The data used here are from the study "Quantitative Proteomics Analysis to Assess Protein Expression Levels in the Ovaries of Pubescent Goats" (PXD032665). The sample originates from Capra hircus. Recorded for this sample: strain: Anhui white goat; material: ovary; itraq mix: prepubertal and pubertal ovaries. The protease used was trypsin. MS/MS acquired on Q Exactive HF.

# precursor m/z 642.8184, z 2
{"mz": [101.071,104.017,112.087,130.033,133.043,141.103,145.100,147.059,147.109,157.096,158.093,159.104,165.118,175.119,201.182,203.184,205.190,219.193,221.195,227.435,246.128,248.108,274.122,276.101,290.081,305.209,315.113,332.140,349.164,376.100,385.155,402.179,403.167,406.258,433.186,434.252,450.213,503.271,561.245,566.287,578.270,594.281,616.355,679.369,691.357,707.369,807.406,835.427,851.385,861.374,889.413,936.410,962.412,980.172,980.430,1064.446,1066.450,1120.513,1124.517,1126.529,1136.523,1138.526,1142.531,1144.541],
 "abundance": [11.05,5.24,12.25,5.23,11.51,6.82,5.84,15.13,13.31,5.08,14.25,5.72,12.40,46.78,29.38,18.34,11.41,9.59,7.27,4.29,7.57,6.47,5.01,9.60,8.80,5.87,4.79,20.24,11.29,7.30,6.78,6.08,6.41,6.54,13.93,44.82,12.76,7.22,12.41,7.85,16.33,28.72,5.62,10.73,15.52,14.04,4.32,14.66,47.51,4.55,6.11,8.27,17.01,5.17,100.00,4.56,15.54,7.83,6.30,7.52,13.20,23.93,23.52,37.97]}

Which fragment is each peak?
mz,ion
175.119,y1
349.164,y2
450.213,y3
578.270,y4
691.357,y5
851.385,y6
434.252,b1
594.281,b2
707.369,b3
835.427,b4
158.093,y1-NH3
332.140,y2-NH3
433.186,y3-NH3
561.245,y4-NH3
406.258,a1
566.287,a2
679.369,a3
402.179,int(C(cam)LQ)
101.071,immonium Q
112.087,immonium R-NH3
133.043,immonium C(cam)

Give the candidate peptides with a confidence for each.
(itraq8)-EC(cam)LQTC(pam)R
Confidence: 90%
Close rivals: none close